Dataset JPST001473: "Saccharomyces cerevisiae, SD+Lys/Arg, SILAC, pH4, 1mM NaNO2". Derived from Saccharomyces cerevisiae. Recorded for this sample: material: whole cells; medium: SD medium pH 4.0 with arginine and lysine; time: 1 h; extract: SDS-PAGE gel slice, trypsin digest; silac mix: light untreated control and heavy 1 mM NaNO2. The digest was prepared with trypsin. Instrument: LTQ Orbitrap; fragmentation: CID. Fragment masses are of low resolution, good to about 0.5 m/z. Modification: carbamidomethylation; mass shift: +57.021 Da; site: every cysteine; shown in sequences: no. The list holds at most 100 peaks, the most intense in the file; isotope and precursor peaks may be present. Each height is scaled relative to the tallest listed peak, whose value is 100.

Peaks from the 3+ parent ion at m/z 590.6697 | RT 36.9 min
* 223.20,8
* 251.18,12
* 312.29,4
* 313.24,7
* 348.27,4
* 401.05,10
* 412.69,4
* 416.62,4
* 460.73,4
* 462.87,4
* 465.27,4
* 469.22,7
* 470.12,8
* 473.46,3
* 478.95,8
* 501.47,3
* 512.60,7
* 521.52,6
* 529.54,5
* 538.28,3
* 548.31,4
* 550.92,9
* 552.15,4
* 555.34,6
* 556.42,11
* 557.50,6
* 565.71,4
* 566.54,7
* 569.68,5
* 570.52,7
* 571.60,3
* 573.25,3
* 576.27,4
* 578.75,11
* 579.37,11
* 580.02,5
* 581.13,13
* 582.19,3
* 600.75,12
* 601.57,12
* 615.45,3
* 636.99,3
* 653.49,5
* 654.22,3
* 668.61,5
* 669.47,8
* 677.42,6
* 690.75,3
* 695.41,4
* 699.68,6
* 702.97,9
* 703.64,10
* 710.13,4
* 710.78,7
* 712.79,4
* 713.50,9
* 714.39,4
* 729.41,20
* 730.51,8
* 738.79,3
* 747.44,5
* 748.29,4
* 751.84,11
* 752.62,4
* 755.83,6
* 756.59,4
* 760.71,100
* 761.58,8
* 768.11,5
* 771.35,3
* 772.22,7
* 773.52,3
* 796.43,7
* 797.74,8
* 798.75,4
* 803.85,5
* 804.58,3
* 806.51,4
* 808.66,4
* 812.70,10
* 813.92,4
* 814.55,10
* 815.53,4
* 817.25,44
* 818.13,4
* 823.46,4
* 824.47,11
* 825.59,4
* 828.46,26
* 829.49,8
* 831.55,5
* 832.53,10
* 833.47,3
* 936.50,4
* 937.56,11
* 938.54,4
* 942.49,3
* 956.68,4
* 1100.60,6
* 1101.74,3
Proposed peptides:
1) HIDVTFTKVNNQLIK (prob. 99%)
PTMs: none; Chemical formula: C80H132N22O23; Monoisotopic mass: 1768.9836 Da; Matched intensity: 40%; Cleavages seen: 10 of 14; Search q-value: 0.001; Residues whose order the peaks leave open: T5-F6, N11-I14
Fragment assignments: 760.71 [y13++]; 817.25 [y14++]; 828.46 [y7+]; 729.41 [y6+]; 251.18 [b2+]; 578.75 [b10++]; 814.55 [b7+]; 812.70 [b14++]; 702.97 [y12++]; 713.50 [b6+]; 223.20 [a2+]; 478.95 [y8++]; 829.49 [y7+ isotope]; 730.51 [y6+ isotope]; 465.27 [b4+]; 714.39 [b6+ isotope]; 956.68 [y8+]; 815.53 [b7+ isotope]; 615.45 [y5+]; 942.49 [b8+]